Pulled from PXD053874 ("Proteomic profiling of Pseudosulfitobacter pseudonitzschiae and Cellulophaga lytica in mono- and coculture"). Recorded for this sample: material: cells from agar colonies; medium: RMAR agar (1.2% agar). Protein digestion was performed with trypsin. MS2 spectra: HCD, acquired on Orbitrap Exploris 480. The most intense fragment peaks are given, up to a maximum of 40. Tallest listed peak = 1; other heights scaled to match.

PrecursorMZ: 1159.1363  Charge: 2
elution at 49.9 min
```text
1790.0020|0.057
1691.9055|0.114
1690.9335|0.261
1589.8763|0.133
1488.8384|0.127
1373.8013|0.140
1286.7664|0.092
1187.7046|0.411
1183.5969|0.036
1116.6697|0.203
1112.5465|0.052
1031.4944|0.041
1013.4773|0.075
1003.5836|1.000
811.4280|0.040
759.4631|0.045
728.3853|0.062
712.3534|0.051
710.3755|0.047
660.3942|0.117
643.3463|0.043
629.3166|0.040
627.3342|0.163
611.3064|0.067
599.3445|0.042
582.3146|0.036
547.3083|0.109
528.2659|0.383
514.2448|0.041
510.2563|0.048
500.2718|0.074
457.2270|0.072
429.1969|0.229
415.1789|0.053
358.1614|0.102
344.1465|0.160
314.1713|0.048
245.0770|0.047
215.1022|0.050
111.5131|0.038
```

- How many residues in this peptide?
  Its length is 22 residues.

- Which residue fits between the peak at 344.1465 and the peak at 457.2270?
  The two peaks differ by 113.0805; this matches leucine or isoleucine (L/I), residue mass 113.0841.

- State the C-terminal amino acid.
  K, that is, lysine.

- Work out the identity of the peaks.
  547.31 -> y5+ | 660.39 -> y6+ +L | 759.46 -> y7+ +V | 1003.58 -> y9+ +PF | 1116.67 -> y10+ +I | 1187.70 -> y11+ +A | 1286.77 -> y12+ +V | 1373.80 -> y13+ +S | 1488.84 -> y14+ +D | 1589.88 -> y15+ +T | 1690.93 -> y16+ +T | 1790.00 -> y17+ +V | 215.10 -> b2+ +VD | 344.15 -> b3+ +E | 457.23 -> b4+ +L | 528.27 -> b5+ +A | 627.33 -> b6+ +V | 728.39 -> b7+ +T | 1031.49 -> b10+ +TDS | 510.26 -> b5-H2O+ | 710.38 -> b7-H2O+ | 811.43 -> b8-H2O+ | 1013.48 -> b10-H2O+ | 1112.55 -> b11-H2O+ | 1183.60 -> b12-H2O+ | 500.27 -> a5+ | 599.34 -> a6+ | 245.08 -> internal DE | 314.17 -> internal ELA | 358.16 -> internal DEL | 429.20 -> internal DELA | 643.35 -> internal PFVLGE

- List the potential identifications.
  1. VDELAVTTDSVAIPFVLGETIK: almost certain

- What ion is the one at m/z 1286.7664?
  The ion at m/z 1286.7664 is y12+, corresponding to the last 12 residues (VAIPFVLGETIK), charge 1+.

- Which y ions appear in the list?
  y5, y6, y7, y9, y10, y11, y12, y13, y14, y15, y16 and y17.